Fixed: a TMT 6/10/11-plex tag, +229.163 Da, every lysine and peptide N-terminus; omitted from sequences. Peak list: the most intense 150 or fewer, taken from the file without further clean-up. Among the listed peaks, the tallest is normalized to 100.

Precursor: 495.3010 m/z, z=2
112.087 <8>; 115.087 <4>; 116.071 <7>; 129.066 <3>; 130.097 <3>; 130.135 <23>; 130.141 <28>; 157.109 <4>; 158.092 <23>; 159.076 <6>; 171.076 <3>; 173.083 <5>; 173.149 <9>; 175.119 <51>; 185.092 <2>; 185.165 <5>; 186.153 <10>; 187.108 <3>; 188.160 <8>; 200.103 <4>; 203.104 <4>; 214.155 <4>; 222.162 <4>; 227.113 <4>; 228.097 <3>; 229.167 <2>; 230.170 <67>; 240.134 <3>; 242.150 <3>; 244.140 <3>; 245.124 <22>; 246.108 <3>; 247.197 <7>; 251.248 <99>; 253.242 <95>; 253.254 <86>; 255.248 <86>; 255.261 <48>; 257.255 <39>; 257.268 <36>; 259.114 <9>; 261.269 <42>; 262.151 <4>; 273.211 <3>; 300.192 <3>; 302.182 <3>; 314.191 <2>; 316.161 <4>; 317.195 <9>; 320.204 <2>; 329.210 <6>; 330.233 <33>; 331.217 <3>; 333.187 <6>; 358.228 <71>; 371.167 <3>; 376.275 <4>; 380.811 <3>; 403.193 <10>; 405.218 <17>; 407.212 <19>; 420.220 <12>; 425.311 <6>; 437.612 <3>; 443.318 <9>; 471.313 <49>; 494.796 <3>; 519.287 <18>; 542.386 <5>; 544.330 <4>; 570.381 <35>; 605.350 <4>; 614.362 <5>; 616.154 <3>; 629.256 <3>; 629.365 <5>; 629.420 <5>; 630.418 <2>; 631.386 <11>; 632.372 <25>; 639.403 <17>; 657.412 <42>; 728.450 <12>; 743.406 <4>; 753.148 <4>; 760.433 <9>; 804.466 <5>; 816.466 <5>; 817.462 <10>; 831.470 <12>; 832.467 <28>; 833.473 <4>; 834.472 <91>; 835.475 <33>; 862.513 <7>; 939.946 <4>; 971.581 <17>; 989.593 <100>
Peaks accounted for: 175.12: y(1), 262.15: y(2), 333.19: y(3), 420.22: y(4), 519.29: y(5), 632.37: y(6), 358.23: b(1), 471.31: b(2), 570.38: b(3), 657.41: b(4), 728.45: b(5), 157.11: y(1)-H2O, 158.09: y(1)-NH3, 244.14: y(2)-H2O, 245.12: y(2)-NH3, 316.16: y(3)-NH3, 403.19: y(4)-NH3, 614.36: y(6)-H2O, 639.40: b(4)-H2O, 330.23: a(1), 443.32: a(2), 542.39: a(3), 629.42: a(4), 989.59: prec, 228.10: int. SAS-H2O, 246.11: int. SAS, 300.19: int. IVS, 112.09: immonium R-NH3, 230.17: intact tag, 130.14: reporter, 130.14: reporter, 630.42: a(4) iso1
Proposed sequence: QIVSASR, probability 0.99
Mods: only the fixed ones | Calculated mass: 988.5868 Da | Intensity explained: 41% | Cleavages seen: 6 of 6 | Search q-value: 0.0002 | Residues whose order the peaks leave open: none

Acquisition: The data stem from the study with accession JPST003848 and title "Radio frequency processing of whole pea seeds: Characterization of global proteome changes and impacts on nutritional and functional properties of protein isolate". Sample: Lathyrus oleraceus subsp. oleraceus. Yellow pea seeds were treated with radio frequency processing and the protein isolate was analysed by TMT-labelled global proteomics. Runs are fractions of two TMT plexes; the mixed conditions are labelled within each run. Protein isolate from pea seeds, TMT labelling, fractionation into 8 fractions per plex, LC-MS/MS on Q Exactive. The digestion used trypsin. Acquisition was done on Q Exactive.